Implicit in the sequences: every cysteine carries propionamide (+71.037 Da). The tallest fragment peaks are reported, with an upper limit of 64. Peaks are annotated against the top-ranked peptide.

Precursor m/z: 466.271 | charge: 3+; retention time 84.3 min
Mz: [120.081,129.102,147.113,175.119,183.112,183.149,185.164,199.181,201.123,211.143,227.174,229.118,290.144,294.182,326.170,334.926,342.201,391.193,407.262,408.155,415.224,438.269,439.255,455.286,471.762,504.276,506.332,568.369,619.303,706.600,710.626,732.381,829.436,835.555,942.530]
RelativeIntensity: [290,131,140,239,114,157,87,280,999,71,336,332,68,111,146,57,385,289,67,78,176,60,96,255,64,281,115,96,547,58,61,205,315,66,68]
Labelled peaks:
| m/z | ion |
|---|---|
| 175.12 | y1+ |
| 183.15 | internal LP-CO |
| 199.18 | internal IL-CO |
| 201.12 | a2+ |
| 211.14 | internal LP |
| 227.17 | internal IL |
| 229.12 | b2+ |
| 290.14 | y2+ |
| 326.17 | internal PLD |
| 342.20 | b3+ |
| 391.19 | y3+ |
| 415.22 | y7++ |
| 439.26 | internal LPLD |
| 455.29 | b4+ |
| 471.76 | y8++ |
| 504.28 | y4+ |
| 568.37 | b5+ |
| 619.30 | y5+ |
| 732.38 | y6+ |
| 829.44 | y7+ |
| 942.53 | y8+ |
Sequence: DILILPLDLTDR
ID confidence: 99%
Mods: none; Chemical formula: C63H109N15O20; Monoisotopic mass: 1395.7973 Da; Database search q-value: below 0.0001; Protein: Dehydrogenase/reductase 7 (DHRS7, A0AAA9SJP4); Position in protein: 104-115; Protein's organism: Bos taurus; Precursor neutral mass: 1395.791 Da

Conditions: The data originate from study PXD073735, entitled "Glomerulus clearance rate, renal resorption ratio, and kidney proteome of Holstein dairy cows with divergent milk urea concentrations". Organism: Bos taurus. Sample details: strain: German Holstein; material: kidney cortex and medulla; medium: total mixed ration, 15% crude protein. The proteins had been digested by trypsin. Recorded on Q Exactive HF.